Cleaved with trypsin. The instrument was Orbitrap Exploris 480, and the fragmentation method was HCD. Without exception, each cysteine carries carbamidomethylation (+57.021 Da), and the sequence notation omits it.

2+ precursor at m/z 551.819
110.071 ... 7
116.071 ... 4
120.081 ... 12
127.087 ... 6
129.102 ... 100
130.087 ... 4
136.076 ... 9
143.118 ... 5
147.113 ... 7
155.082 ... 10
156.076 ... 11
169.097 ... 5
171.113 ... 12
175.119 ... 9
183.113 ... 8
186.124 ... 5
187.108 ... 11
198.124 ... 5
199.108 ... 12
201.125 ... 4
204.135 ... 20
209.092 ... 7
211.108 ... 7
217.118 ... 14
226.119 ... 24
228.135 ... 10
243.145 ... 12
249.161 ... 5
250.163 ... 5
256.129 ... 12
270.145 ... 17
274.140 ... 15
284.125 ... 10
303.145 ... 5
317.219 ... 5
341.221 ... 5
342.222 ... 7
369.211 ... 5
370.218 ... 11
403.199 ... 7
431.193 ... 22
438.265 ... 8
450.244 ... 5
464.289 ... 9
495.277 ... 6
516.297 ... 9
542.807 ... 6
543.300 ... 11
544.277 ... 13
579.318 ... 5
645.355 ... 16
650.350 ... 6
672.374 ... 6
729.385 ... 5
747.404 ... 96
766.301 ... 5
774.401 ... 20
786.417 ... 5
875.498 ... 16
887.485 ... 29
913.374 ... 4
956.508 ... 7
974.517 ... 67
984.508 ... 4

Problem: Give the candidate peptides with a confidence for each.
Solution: {"LNKPADFIGK": 0.99}

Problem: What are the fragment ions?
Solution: imm F (120.081) | y1-18 (129.102) | y1-17 (130.087) | y1 (147.113) | y2-18 (186.124) | y2-17 (187.108) | y2 (204.135) | b2-17 (211.108) | b2 (228.135) | internal PAD (284.125) | y3 (317.219) | internal PADF (431.193) | y4 (464.289) | y9(2+) (495.277) | precursor-18(2+) (542.807) | precursor-17(2+) (543.300) | internal PADFI (544.277) | y5 (579.318) | y6 (650.350) | y7 (747.404) | b7 (786.417) | y8 (875.498)